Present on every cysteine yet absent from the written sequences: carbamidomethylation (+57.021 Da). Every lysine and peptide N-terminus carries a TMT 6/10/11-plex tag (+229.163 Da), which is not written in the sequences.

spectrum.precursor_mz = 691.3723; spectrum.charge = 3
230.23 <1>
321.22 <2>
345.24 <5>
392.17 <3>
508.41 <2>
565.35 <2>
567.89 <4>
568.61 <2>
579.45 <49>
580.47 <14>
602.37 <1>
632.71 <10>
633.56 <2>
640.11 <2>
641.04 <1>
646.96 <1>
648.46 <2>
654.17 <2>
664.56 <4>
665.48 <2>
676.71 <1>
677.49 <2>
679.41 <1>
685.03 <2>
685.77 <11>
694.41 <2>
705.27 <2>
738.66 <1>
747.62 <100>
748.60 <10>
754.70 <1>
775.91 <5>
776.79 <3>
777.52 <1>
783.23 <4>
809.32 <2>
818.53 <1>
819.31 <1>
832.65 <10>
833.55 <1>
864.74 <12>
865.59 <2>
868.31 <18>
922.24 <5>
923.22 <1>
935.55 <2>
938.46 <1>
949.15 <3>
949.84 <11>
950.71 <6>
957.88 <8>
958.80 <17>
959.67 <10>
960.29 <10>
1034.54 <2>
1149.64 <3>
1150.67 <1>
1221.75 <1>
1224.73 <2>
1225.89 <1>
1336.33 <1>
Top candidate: DYGVLKEDDGIAYR, 0.99
PTMs: only the fixed ones; Molecular formula: C87[13C]8H148N20[15N]2O29; Calculated monoisotopic mass: 2071.0992 Da; Mass error: -2.0 ppm; Explained intensity: 68%; Backbone bonds with an ion: 10 of 13; Neutral mass: 2071.095 Da; Residues the ladder does not order: G3-V4, L5-K6
Assignments: 579.45 -> y5+ | 809.32 -> y7+ | 705.27 -> y10++ | 783.23 -> y12++ | 864.74 -> y13++ | 345.24 -> b1+ | 664.56 -> b4+ | 567.89 -> b6++ | 632.71 -> b7++ | 747.62 -> b9++ | 775.91 -> b10++ | 832.65 -> b11++ | 868.31 -> b12++ | 949.84 -> b13++ | 392.17 -> y3-NH3+ | 685.77 -> precursor-H2O+++ | 580.47 -> y5+ M+1 | 665.48 -> b4+ M+1

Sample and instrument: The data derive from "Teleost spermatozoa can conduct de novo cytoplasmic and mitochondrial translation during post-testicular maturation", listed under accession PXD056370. Sample from Sparus aurata. The sample was digested using trypsin. Fragmentation: CID. The fragment scans are low resolution (about ±0.5 m/z).